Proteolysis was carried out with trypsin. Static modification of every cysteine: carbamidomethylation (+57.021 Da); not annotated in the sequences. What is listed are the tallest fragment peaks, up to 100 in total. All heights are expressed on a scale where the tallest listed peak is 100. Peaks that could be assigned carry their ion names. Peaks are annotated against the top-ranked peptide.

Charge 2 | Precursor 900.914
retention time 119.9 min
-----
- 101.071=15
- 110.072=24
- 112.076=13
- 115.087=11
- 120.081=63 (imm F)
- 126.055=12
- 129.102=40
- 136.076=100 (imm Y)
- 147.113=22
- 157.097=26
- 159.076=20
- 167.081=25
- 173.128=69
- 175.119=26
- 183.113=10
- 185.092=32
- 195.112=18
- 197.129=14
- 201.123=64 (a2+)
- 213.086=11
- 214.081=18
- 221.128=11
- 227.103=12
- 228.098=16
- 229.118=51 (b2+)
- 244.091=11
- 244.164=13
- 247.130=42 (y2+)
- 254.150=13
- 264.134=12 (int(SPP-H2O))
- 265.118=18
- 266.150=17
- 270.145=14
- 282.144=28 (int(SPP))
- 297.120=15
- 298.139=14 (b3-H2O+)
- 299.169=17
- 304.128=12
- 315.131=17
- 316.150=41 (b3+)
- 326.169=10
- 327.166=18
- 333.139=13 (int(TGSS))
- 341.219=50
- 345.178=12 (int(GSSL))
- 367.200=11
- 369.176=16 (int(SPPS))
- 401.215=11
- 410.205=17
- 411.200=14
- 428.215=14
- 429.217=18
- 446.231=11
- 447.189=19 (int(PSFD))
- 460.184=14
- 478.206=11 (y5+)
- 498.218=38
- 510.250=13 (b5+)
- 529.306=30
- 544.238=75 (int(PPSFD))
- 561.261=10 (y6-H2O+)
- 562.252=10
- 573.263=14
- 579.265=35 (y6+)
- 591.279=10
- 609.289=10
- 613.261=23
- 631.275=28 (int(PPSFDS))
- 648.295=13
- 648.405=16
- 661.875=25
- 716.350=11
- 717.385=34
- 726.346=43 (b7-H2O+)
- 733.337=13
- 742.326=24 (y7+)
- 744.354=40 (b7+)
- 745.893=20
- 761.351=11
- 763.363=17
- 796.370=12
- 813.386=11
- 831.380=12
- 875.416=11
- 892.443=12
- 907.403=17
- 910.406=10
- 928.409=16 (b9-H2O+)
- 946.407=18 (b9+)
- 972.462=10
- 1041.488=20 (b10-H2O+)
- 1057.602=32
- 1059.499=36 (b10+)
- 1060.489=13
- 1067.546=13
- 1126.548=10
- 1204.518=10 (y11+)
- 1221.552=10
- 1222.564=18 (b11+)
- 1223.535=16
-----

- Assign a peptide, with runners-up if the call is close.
  LDSPPSFDSIYTGSSLD
Certainty: 0.99
Competing matches: none close